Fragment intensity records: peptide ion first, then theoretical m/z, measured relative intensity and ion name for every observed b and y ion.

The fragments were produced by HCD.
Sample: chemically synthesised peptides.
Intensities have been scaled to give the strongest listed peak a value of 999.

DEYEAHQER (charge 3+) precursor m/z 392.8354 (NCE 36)
• (175.119, 570) "y1"
• (285.143, 794) "y4(2+)"
• (304.162, 453) "y2"
• (320.662, 307) "y5(2+)"
• (432.220, 999) "y3"
• (569.279, 655) "y4"
• (640.316, 802) "y5"
• (769.359, 367) "y6"

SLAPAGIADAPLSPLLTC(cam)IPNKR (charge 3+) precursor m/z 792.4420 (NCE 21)
• (175.119, 12) "y1"
• (201.123, 318) "b2"
• (272.160, 294) "b3"
• (369.213, 41) "b4"
• (440.250, 93) "b5"
• (444.740, 11) "y7(2+)"
• (497.272, 104) "b6"
• (514.310, 45) "y4"
• (606.350, 42) "y10(2+)"
• (610.356, 277) "b7"
• (649.866, 30) "y11(2+)"
• (681.393, 95) "b8"
• (754.935, 287) "y13(2+)"
• (787.424, 68) "y6"
• (790.453, 215) "y14(2+)"
• (796.420, 27) "b9"
• (847.967, 474) "y15(2+)"
• (867.457, 37) "b10"
• (883.485, 999) "y16(2+)"
• (888.472, 29) "y7"
• (940.027, 217) "y17(2+)"
• (964.510, 12) "b11"
• (968.538, 414) "y18(2+)"
• (1004.056, 149) "y19(2+)"
• (1052.583, 794) "y20(2+)"
• (1088.101, 111) "y21(2+)"
• (1211.693, 18) "y10"

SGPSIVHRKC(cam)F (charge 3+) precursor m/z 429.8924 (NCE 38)
• (145.061, 346) "b2"
• (166.086, 308) "y1"
• (242.114, 202) "b3"
• (326.117, 200) "y2"
• (374.190, 423) "y5(2+)"
• (423.724, 584) "y6(2+)"
• (454.212, 112) "y3"
• (480.266, 175) "y7(2+)"
• (523.782, 698) "y8(2+)"
• (572.308, 81) "y9(2+)"
• (600.819, 113) "y10(2+)"
• (610.313, 355) "y4"
• (747.372, 999) "y5"
• (846.440, 898) "y6"
• (959.524, 191) "y7"
• (1046.556, 289) "y8"

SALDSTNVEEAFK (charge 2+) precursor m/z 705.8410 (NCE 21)
• (147.113, 460) "y1"
• (159.076, 359) "b2"
• (272.160, 434) "b3"
• (294.181, 193) "y2"
• (365.218, 178) "y3"
• (387.187, 444) "b4"
• (474.219, 173) "b5"
• (494.261, 151) "y4"
• (575.267, 68) "b6"
• (623.304, 370) "y5"
• (626.806, 999) "y11(2+)"
• (662.325, 140) "y12(2+)"
• (722.372, 202) "y6"
• (788.378, 119) "b8"
• (836.415, 360) "y7"
• (917.421, 66) "b9"
• (937.463, 384) "y8"
• (1024.495, 541) "y9"
• (1139.521, 846) "y10"
• (1252.606, 115) "y11"

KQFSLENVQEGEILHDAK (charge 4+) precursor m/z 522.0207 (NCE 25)
• (147.113, 277) "y1"
• (218.150, 311) "y2"
• (257.161, 48) "b2"
• (333.177, 77) "y3"
• (348.706, 68) "y6(2+)"
• (367.198, 133) "b6(2+)"
• (380.528, 84) "y10(3+)"
• (404.229, 131) "b3"
• (413.227, 26) "y7(2+)"
• (413.551, 141) "y11(3+)"
• (424.219, 139) "b7(2+)"
• (441.738, 419) "y8(2+)"
• (451.565, 71) "y12(3+)"
• (470.236, 180) "y4"
• (473.753, 192) "b8(2+)"
• (491.261, 294) "b4"
• (506.259, 668) "y9(2+)"
• (532.274, 31) "y14(3+)"
• (537.783, 28) "b9(2+)"
• (561.285, 637) "y15(3+)"
• (570.288, 999) "y10(2+)"
• (583.320, 180) "y5"
• (602.304, 42) "b10(2+)"
• (604.345, 581) "b5"
• (619.822, 346) "y11(2+)"
• (676.844, 511) "y12(2+)"
• (696.404, 76) "y6"
• (733.388, 336) "b6"
• (741.365, 120) "y13(2+)"
• (825.446, 29) "y7"
• (847.431, 698) "b7"
• (882.468, 161) "y8"
• (946.499, 140) "b8"
• (1011.511, 93) "y9"
• (1139.569, 23) "y10"

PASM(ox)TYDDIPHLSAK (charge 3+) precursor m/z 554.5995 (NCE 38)
• (147.113, 202) "y1"
• (169.097, 241) "b2"
• (218.150, 97) "y2"
• (256.129, 162) "b3"
• (278.166, 180) "y5(2+)"
• (305.182, 272) "y3"
• (326.692, 425) "y6(2+)"
• (383.235, 31) "y7(2+)"
• (403.165, 145) "b4"
• (418.266, 421) "y4"
• (440.748, 9) "y8(2+)"
• (498.261, 10) "y9(2+)"
• (504.212, 146) "b5"
• (555.325, 361) "y5"
• (622.766, 24) "b11(2+)"
• (652.378, 999) "y6"
• (667.276, 38) "b6"
• (765.462, 57) "y7"
• (782.303, 92) "b7"
• (880.489, 55) "y8"
• (897.329, 235) "b8"
• (995.516, 100) "y9"
• (1010.414, 23) "b9"
• (1158.579, 57) "y10"
• (1259.627, 36) "y11"

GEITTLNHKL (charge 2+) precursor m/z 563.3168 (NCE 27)
• (132.102, 14) "y1"
• (187.071, 349) "b2"
• (260.197, 111) "y2"
• (300.155, 219) "b3"
• (363.219, 18) "y6(2+)"
• (397.256, 111) "y3"
• (401.203, 174) "b4"
• (413.743, 274) "y7(2+)"
• (470.285, 667) "y8(2+)"
• (497.769, 55) "b9(2+)"
• (502.251, 31) "b5"
• (511.299, 163) "y4"
• (534.806, 59) "y9(2+)"
• (615.335, 19) "b6"
• (624.383, 198) "y5"
• (725.430, 485) "y6"
• (729.378, 13) "b7"
• (826.478, 999) "y7"
• (866.437, 54) "b8"
• (939.562, 266) "y8"
• (994.532, 13) "b9"